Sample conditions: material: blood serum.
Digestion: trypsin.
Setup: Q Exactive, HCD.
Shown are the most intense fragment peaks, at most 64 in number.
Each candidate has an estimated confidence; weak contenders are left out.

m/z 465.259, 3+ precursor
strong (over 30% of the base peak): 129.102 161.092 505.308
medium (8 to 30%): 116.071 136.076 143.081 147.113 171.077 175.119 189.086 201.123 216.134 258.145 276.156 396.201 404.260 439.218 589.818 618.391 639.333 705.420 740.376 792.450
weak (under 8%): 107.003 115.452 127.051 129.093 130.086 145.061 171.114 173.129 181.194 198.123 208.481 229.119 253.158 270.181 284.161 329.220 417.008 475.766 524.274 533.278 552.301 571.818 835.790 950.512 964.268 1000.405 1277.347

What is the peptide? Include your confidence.
SKLDGTSSLTTKR [almost certain, 99%]

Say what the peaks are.
y1+ at 175.119; y3+ at 404.260; y4+ at 505.308; y4++ at 253.158; y5+ at 618.391; y6+ at 705.420; y7+ at 792.450; y9+ at 950.512; y9++ at 475.766; y10++ at 533.278; y11++ at 589.818; b2+ at 216.134; b3+ at 329.220; y10-H2O++ at 524.274; b2-H2O+ at 198.123
Probable second peptide in the scan: TSTSLYEK, charge 2, m/z 464.73; its peaks: y1+ at 147.113; b2+ at 189.086; y2+ at 276.156; y3+ at 439.218; y4+ at 552.301; y5+ at 639.333; y6+ at 740.376